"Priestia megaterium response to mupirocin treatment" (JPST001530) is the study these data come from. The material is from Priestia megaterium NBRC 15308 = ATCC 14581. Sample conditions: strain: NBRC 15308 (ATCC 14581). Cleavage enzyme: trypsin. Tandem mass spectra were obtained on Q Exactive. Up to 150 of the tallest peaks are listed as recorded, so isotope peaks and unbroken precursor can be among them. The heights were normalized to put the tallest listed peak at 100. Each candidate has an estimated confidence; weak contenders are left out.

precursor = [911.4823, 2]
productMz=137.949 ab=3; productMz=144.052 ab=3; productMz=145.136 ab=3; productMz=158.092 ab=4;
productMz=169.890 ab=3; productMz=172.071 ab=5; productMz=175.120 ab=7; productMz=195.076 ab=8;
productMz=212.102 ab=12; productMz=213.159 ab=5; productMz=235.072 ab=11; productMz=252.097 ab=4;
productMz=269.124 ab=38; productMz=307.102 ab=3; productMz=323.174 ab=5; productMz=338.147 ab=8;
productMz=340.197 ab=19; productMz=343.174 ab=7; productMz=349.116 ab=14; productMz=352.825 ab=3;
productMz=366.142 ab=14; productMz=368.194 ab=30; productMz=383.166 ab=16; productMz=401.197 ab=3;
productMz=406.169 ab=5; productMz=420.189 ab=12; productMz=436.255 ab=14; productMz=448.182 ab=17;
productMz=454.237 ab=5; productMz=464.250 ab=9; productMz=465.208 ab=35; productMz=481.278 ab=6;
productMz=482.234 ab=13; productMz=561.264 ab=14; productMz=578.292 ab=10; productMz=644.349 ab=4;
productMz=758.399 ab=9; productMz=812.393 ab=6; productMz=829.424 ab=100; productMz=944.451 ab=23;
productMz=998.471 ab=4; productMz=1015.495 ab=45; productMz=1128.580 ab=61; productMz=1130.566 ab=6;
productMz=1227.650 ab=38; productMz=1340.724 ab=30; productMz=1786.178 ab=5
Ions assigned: 175.120 (y1); 644.349 (y6); 758.399 (y7); 829.424 (y8); 944.451 (y9); 1015.495 (y10); 1128.580 (y11); 1227.650 (y12); 1340.724 (y13); 212.102 (b2); 269.124 (b3); 383.166 (b4); 482.234 (b5); 158.092 (y1-NH3); 343.174 (y3-NH3); 812.393 (y8-NH3); 998.471 (y10-NH3); 195.076 (b2-NH3); 252.097 (b3-NH3); 366.142 (b4-NH3); 465.208 (b5-NH3); 578.292 (b6-NH3); 454.237 (a5); 172.071 (int GN); 213.159 (int VL); 368.194 (int PGNV); 481.278 (int PGNVL)
Best match: NPGNVLVIADANGNINAR, 99%
Mods: none | Error: +0.4 ppm | Source protein: Putative ABC transporter substrate-binding lipoprotein yhfQ (BG04_3167, A0A0B6AF84) | Residues: 193-210 | Precursor neutral mass: 1820.950 Da | Residues the ladder does not order: N1-P2, G13-A17